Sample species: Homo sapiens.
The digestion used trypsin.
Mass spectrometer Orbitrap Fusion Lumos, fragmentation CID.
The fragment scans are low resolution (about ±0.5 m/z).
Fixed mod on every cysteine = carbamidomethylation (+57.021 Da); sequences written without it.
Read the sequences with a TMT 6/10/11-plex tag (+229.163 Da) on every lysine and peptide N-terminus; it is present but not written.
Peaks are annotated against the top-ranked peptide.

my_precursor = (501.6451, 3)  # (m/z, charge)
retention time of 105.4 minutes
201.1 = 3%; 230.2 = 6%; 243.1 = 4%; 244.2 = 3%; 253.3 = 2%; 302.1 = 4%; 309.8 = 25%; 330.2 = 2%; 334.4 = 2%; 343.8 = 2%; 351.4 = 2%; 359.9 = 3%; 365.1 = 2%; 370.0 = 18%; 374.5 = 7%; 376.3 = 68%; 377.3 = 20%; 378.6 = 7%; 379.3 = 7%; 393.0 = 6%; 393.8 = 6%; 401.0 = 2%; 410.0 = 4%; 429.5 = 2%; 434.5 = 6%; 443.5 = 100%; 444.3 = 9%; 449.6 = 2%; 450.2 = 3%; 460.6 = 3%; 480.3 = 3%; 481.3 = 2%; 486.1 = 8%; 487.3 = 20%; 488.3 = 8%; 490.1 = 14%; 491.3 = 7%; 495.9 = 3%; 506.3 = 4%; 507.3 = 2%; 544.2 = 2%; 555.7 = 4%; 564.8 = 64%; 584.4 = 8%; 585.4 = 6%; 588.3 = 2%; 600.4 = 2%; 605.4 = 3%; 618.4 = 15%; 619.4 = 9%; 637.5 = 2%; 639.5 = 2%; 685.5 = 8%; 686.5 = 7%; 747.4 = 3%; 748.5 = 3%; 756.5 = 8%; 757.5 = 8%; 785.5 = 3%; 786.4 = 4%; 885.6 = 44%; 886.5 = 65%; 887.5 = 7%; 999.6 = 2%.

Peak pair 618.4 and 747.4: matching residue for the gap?
A gap of 129.0 fits glutamate (E), residue mass 129.0.

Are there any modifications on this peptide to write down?
No, none.

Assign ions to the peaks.
y_1 at 376.3, y_3 at 618.4, y_3^2 at 309.8, y_4 at 747.4, b_3 at 584.4, b_4 at 685.5, b_5 at 756.5, b_6 at 885.6, b_6^2 at 443.5, b_8^2 at 564.8, y_2-H2O at 487.3, b_5-H2O^2 at 370.0, y_1+i at 377.3

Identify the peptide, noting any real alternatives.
{"QLLTAEIEK": 0.99}

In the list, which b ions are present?
b3, b4, b5, b6 and b8.

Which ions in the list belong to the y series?
y1, y3 and y4.

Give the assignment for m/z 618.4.
The ion observed at m/z 618.4 is y_3. It represents the last 3 residues (IEK), charge 1+.

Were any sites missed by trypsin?
None.